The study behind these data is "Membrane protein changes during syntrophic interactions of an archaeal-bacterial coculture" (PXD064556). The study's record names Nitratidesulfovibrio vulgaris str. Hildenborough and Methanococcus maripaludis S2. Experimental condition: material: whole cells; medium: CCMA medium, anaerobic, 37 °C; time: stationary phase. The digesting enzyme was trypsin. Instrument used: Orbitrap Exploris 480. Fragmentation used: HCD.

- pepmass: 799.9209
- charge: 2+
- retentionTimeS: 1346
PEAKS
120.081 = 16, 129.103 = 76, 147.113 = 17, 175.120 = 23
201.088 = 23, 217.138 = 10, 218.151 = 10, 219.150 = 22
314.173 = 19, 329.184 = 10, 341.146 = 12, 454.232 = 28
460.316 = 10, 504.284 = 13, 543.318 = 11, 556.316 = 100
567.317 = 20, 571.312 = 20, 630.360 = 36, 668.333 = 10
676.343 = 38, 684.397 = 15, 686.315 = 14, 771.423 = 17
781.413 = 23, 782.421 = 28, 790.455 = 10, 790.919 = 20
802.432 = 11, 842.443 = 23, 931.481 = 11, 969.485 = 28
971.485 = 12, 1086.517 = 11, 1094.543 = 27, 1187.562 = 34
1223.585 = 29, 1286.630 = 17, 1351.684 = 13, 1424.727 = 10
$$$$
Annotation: 147.113 is y1 +K, 218.151 is y2 +A, 802.432 is y7, 931.481 is y8 +E, 1094.543 is y9 +Y, 1223.585 is y10 +E, 1351.684 is y11 +K, 676.343 is y11^2+, 504.284 is b4, 129.103 is y1-H2O, 219.150 is a2, 120.081 is imm F
Match: FVKEYELNEDLAK selected as M+1
Confidence: probable
Next best: none in contention
Mods: none | Chemical formula: C73H112N16O24 | Calculated mass: 1596.8035 Da